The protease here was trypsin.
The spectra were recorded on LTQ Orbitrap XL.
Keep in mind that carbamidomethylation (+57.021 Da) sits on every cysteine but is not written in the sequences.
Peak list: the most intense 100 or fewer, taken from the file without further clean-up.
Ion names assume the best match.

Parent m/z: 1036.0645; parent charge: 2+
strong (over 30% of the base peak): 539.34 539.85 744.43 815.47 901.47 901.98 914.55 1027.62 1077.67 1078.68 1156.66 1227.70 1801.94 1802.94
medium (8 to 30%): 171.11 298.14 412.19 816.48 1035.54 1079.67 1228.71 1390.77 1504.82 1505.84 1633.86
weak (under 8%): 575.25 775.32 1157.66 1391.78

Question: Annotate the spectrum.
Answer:
- b2, 171.11
- PAE internal, 298.14
- PAEN internal, 412.19
- PAENY internal, 575.25
- y7, 744.43
- y8, 815.47
- y8 13C, 816.48
- y17^2+, 901.47
- y17^2+ 13C, 901.98
- y9, 914.55
- y10, 1027.62
- y11, 1156.66
- y11 13C, 1157.66
- y12, 1227.70
- y12 13C, 1228.71
- y13, 1390.77
- y13 13C, 1391.78
- y14, 1504.82
- y15, 1633.86
- y17, 1801.94
- y17 13C, 1802.94

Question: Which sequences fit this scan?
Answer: VAVPAENYAELVASLQGLAR (confidence 99%)

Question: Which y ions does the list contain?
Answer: y7, y8, y9, y10, y11, y12, y13, y14, y15 and y17.

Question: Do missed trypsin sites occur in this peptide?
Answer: Zero missed sites.

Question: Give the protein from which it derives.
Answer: Glycine cleavage system transcriptional repressor (PP_0357, Q88QX7), residues 49 to 68.

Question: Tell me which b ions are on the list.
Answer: b2.